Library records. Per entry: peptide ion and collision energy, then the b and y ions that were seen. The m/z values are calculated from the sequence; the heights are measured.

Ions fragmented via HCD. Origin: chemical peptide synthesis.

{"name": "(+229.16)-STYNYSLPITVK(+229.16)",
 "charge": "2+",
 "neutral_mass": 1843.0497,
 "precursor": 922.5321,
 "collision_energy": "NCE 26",
 "mz_array": [317.202, 376.276, 418.250, 475.344, 576.392, 581.313, 689.476, 695.356, 786.529, 858.419, 899.613, 945.452, 986.645, 1058.536, 1149.708, 1263.751, 1268.672, 1369.720, 1426.814, 1468.788, 1527.862],
 "intensity_array": [9, 42, 11, 14, 23, 12, 3, 14, 100, 22, 12, 27, 23, 66, 11, 11, 14, 8, 8, 14, 9],
 "ion": ["b1", "y1", "b2", "y2", "y3", "b3", "y4", "b4", "y5", "b5", "y6", "b6", "y7", "b7", "y8", "y9", "b9", "b10", "y10", "b11", "y11"]}

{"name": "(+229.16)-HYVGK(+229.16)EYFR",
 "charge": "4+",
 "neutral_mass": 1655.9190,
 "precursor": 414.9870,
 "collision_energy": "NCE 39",
 "mz_array": [175.119, 184.118, 265.650, 322.187, 348.552, 367.229, 391.566, 485.251, 486.279, 514.790, 522.324, 530.292, 564.324, 586.845, 614.293, 645.856],
 "intensity_array": [26, 13, 4, 5, 1, 100, 1, 11, 6, 70, 1, 23, 22, 1, 4, 4],
 "ion": ["y1", "b1^2+", "b2^2+", "y2", "b5^3+", "b1", "b6^3+", "y3", "y5^2+", "y6^2+", "b5^2+", "b2", "y7^2+", "b6^2+", "y4", "y8^2+"]}

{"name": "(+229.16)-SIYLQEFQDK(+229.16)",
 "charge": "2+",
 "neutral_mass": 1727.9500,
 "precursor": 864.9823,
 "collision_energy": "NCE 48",
 "mz_array": [317.202, 376.276, 430.286, 491.303, 593.350, 619.361, 706.434, 766.430, 834.492, 895.472, 963.535],
 "intensity_array": [100, 37, 60, 9, 46, 5, 12, 4, 7, 2, 3],
 "ion": ["b1", "y1", "b2", "y2", "b3", "y3", "b4", "y4", "b5", "y5", "b6"]}

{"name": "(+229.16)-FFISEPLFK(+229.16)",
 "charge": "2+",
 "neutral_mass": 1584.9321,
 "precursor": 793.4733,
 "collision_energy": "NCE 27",
 "mz_array": [367.244, 376.276, 377.239, 523.344, 524.307, 636.428, 637.391, 724.423, 733.481, 853.466, 862.524, 949.556, 1062.640, 1063.603, 1209.708],
 "intensity_array": [3, 30, 40, 12, 31, 4, 42, 16, 100, 65, 11, 44, 16, 16, 21],
 "ion": ["y4^2+", "y1", "b1", "y2", "b2", "y3", "b3", "b4", "y4", "b5", "y5", "y6", "y7", "b7", "y8"]}

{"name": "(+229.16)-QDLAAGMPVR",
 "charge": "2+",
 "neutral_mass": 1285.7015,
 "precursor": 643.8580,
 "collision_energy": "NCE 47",
 "mz_array": [175.119, 358.229, 371.240, 473.256, 502.281, 559.302, 586.340, 630.339, 657.377, 701.376, 728.414, 785.435, 814.460, 916.476, 929.487],
 "intensity_array": [100, 24, 23, 92, 6, 7, 42, 7, 47, 20, 22, 48, 25, 5, 4],
 "ion": ["y1", "b1", "y3", "b2", "y4", "y5", "b3", "y6", "b4", "y7", "b5", "b6", "y8", "b7", "y9"]}

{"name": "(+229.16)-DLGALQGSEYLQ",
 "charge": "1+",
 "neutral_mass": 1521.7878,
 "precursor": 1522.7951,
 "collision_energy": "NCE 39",
 "mz_array": [147.076, 260.160, 345.197, 458.281, 515.303, 586.340, 699.424, 827.482, 884.504, 971.536, 1100.578],
 "intensity_array": [5, 3, 90, 31, 79, 100, 33, 16, 7, 7, 5],
 "ion": ["y1", "y2", "b1", "b2", "b3", "b4", "b5", "b6", "b7", "b8", "b9"]}

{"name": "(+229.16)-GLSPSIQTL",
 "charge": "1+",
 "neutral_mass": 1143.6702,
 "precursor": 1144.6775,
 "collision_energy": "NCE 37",
 "mz_array": [132.102, 233.150, 287.192, 361.208, 400.276, 487.308, 584.361, 658.377, 671.393, 784.477, 912.535, 1013.583],
 "intensity_array": [4, 2, 46, 3, 73, 100, 3, 5, 71, 22, 20, 4],
 "ion": ["y1", "y2", "b1", "y3", "b2", "b3", "b4", "y6", "b5", "b6", "b7", "b8"]}

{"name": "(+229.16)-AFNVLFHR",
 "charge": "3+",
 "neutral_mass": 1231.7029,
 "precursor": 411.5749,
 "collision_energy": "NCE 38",
 "mz_array": [156.593, 175.119, 230.127, 301.207, 312.178, 448.276, 459.246, 562.319, 572.330, 661.387, 671.399, 774.471],
 "intensity_array": [3, 41, 3, 41, 19, 55, 60, 100, 30, 15, 2, 1],
 "ion": ["y2^2+", "y1", "y3^2+", "b1", "y2", "b2", "y3", "b3", "y4", "b4", "y5", "b5"]}

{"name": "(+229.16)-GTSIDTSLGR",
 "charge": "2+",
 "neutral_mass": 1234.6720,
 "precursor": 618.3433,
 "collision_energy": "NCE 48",
 "mz_array": [175.119, 232.140, 287.192, 345.224, 388.239, 432.257, 475.271, 533.304, 588.355, 648.331, 703.382, 761.415, 804.430, 848.447, 891.462, 949.495, 1004.546],
 "intensity_array": [100, 28, 31, 16, 30, 18, 77, 99, 30, 8, 73, 5, 14, 5, 7, 1, 2],
 "ion": ["y1", "y2", "b1", "y3", "b2", "y4", "b3", "y5", "b4", "y6", "b5", "y7", "b6", "y8", "b7", "y9", "b8"]}

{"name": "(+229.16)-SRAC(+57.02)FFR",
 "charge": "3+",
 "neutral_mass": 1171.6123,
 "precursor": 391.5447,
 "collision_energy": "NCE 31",
 "mz_array": [175.119, 235.132, 237.155, 272.674, 315.147, 317.202, 322.187, 352.689, 426.223, 428.716, 469.256, 499.758, 544.340, 629.286, 700.324, 851.440],
 "intensity_array": [87, 8, 37, 5, 8, 14, 75, 48, 53, 7, 100, 51, 19, 54, 45, 6],
 "ion": ["y1", "y3^2+", "b2^2+", "b3^2+", "y4^2+", "b1", "y2", "b4^2+", "b5^2+", "y6^2+", "y3", "b6^2+", "b3", "y4", "y5", "b5"]}

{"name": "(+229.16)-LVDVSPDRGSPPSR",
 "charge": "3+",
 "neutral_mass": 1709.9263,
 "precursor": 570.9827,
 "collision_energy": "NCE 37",
 "mz_array": [175.119, 228.632, 343.254, 359.204, 378.709, 442.323, 456.257, 484.749, 528.265, 543.289, 556.319, 557.350, 577.799, 584.830, 600.310, 628.346, 635.313, 656.418, 676.872, 684.847, 743.450, 756.411, 768.915, 955.530],
 "intensity_array": [27, 2, 14, 3, 41, 10, 17, 6, 4, 5, 9, 84, 100, 2, 21, 31, 6, 20, 2, 14, 20, 3, 17, 9],
 "ion": ["y1", "y4^2+", "b1", "y3", "y7^2+", "b2", "y4", "y9^2+", "y10^2+", "y5", "b8^2+", "b3", "y11^2+", "b9^2+", "y6", "b10^2+", "y12^2+", "b4", "b11^2+", "y13^2+", "b5", "y7", "b13^2+", "b7"]}

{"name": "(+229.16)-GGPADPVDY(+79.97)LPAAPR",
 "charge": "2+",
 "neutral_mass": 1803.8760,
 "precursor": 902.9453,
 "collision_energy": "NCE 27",
 "mz_array": [175.119, 272.172, 287.192, 343.209, 344.213, 511.299, 512.303, 624.383, 627.330, 823.451, 867.412, 938.478, 982.439, 1178.561, 1181.508, 1293.588, 1294.592, 1461.677, 1462.682, 1533.719],
 "intensity_array": [2, 20, 4, 20, 9, 11, 7, 1, 100, 2, 15, 11, 2, 39, 1, 2, 5, 2, 4, 4],
 "ion": ["y1", "y2", "b1", "y3", "b2", "y5", "b4", "y6", "b5", "b7", "y7", "b8", "y8", "y10", "b9", "y11", "b10", "y13", "b12", "b13"]}

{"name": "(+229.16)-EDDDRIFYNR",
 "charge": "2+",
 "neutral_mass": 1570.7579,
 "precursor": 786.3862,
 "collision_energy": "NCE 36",
 "mz_array": [175.119, 289.162, 359.213, 430.701, 434.743, 452.225, 474.240, 492.257, 549.770, 560.777, 589.267, 599.294, 607.283, 642.309, 699.330, 704.294, 712.378, 860.395, 868.479, 983.506, 1098.533, 1213.560, 1283.611, 1397.653],
 "intensity_array": [89, 10, 29, 11, 44, 13, 71, 73, 40, 8, 100, 24, 32, 8, 44, 85, 58, 11, 42, 26, 11, 5, 6, 39],
 "ion": ["y1", "y2", "b1", "b5^2+", "y6^2+", "y3", "b2", "y7^2+", "y8^2+", "b7^2+", "b3", "y4", "y9^2+", "b8^2+", "b9^2+", "b4", "y5", "b5", "y6", "y7", "y8", "y9", "b8", "b9"]}

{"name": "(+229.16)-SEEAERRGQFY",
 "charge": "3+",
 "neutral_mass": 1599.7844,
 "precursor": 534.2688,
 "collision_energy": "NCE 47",
 "mz_array": [182.081, 317.202, 329.150, 413.720, 446.245, 466.238, 513.759, 572.799, 575.287, 646.325, 670.331, 775.367, 931.468],
 "intensity_array": [36, 38, 9, 6, 100, 9, 5, 43, 97, 45, 9, 32, 6],
 "ion": ["y1", "b1", "y2", "y6^2+", "b2", "b6^2+", "y8^2+", "b8^2+", "b3", "b4", "y5", "b5", "b6"]}